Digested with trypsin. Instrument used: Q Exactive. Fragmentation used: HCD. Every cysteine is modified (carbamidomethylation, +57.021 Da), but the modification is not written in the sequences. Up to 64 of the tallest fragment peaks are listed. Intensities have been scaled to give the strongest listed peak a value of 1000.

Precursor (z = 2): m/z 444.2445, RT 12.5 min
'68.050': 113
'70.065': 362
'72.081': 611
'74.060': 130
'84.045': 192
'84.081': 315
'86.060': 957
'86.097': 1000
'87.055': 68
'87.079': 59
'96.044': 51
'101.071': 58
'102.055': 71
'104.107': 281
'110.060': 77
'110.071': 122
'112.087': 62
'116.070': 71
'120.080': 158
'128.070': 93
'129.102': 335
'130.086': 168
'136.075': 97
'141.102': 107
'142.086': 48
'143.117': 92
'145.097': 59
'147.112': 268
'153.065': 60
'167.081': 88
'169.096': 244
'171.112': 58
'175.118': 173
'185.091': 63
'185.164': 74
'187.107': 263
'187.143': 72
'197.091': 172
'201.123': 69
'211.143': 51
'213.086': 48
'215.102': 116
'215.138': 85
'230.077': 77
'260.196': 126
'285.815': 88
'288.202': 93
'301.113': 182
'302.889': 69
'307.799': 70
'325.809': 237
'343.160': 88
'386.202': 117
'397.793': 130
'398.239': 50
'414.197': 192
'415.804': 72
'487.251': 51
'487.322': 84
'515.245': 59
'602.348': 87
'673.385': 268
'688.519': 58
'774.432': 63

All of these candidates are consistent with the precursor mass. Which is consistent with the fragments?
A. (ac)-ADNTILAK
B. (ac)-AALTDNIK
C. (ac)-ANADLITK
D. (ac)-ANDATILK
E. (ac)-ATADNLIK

E, peptide (ac)-ATADNLIK.

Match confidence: 0.85
Explained peaks: imm(T) at 74.060; imm(K-NH3) at 84.081; a1 at 86.060; imm(L/I) at 86.097; imm(N) at 87.055; y1-H2O at 129.102; y1-NH3 at 130.086; y1 at 147.112; a2 at 187.107; b2-H2O at 197.091; b2 at 215.102; y2 at 260.196; ADN internal at 301.113; DNL internal at 343.160; ADNL internal at 414.197; y4 at 487.322; y5 at 602.348; y6 at 673.385; y7 at 774.432